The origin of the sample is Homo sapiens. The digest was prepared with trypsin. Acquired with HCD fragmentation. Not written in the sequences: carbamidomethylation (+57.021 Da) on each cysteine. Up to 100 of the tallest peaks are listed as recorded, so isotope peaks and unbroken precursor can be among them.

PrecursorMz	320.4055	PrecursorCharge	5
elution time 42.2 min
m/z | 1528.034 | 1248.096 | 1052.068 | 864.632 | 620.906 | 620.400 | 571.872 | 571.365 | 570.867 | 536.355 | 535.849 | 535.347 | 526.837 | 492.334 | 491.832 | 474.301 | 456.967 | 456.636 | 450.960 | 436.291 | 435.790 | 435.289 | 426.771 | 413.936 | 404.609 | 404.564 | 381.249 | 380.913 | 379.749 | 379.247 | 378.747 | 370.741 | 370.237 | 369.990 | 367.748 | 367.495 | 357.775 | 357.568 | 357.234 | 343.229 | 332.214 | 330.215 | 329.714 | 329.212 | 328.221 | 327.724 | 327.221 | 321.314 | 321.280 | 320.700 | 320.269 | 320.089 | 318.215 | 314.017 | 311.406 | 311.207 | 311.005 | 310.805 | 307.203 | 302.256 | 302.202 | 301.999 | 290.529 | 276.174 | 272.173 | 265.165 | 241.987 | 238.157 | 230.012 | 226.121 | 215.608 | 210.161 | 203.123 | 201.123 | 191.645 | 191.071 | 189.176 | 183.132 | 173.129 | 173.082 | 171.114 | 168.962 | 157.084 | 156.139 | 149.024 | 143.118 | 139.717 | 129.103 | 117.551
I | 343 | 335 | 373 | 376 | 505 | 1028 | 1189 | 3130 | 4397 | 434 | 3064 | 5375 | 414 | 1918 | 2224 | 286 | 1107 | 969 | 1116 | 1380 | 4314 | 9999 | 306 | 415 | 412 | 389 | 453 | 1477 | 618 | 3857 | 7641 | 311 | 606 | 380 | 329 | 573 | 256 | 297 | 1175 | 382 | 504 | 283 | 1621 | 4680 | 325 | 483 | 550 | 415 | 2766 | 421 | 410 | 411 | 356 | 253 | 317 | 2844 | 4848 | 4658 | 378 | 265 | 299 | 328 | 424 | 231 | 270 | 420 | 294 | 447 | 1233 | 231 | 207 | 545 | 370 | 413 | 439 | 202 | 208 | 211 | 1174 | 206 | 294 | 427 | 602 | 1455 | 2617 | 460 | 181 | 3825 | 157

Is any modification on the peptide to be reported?
No reportable modification.

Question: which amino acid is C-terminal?
Arginine, written R.

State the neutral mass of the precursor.
1596.991 Da, i.e. (m/z − 1.00728) × 5.

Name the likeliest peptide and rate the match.
MVKVASLLVKRTPR (prob. 0.99)

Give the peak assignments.
  143.118 internal VA-CO
  171.114 internal VA
  173.129 internal SL-CO
  201.123 internal SL
  203.123 a2
  265.165 b5^2
  272.173 y2
  290.529 y7^3
  329.212 y5^2
  329.714 y5^2 M+1
  330.215 y5^2 M+2
  357.234 b10^3
  357.568 b10^3 M+1
  370.237 y6-NH3^2
  370.741 y6-NH3^2 M+1
  378.747 y6^2
  379.247 y6^2 M+1
  379.749 y6^2 M+2
  380.913 y10^3
  381.249 y10^3 M+1
  413.936 y11^3
  426.771 y7-NH3^2
  435.289 y7^2
  435.790 y7^2 M+1
  436.291 y7^2 M+2
  456.636 y12^3
  456.967 y12^3 M+1
  491.832 y8^2
  492.334 y8^2 M+1
  526.837 b10-NH3^2
  535.347 b10^2
  535.849 b10^2 M+1
  536.355 b10^2 M+2
  570.867 y10^2
  571.365 y10^2 M+1
  571.872 y10^2 M+2
  620.400 y11^2
  620.906 y11^2 M+1

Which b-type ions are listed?
b5 and b10.

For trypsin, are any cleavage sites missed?
3 found, after K3, K10 and R11.

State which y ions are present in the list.
y2, y5, y6, y7, y8, y10, y11 and y12.

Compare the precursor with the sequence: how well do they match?
Theoretical m/z 320.4045; mass error +3.1 ppm.